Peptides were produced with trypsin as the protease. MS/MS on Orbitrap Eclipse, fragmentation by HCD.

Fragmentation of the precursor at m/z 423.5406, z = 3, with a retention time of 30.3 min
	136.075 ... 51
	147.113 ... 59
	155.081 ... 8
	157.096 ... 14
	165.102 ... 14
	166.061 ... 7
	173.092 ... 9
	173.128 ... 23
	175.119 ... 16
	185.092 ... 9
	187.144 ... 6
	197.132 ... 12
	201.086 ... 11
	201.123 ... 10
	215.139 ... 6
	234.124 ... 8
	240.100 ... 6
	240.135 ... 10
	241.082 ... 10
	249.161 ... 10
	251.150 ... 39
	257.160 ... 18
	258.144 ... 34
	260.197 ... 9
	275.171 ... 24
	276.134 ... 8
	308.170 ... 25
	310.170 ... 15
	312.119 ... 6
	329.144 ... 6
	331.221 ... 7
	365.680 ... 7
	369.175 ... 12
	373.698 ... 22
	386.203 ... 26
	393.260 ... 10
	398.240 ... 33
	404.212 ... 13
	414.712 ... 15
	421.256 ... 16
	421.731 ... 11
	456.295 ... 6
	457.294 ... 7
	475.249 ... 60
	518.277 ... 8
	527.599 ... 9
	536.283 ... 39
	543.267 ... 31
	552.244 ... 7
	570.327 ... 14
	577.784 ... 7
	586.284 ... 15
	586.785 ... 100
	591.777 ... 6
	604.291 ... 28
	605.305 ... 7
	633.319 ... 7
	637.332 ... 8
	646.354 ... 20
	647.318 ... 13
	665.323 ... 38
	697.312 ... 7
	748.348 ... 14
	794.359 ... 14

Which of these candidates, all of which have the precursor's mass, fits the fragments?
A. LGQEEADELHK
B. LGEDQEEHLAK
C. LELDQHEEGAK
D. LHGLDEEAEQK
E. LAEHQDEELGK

D, peptide LHGLDEEAEQK. Number of matched b and y ions: 1 for A, 1 for B, 3 for C, 11 for D and 1 for E.

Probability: 99%
Peak labels:
475.249 → y4
147.113 → y1
536.283 → b5
251.150 → b2
665.323 → b6
258.144 → y2-17
604.291 → y5
386.203 → y3-18
308.170 → b3
275.171 → y2
257.160 → y2-18
421.256 → b4
586.284 → y5-18
794.359 → b7
647.318 → b6-18
404.212 → y3
201.086 → internal-EA
393.260 → a4
173.092 → internal-EA-28
637.332 → a6
329.144 → internal-AEQ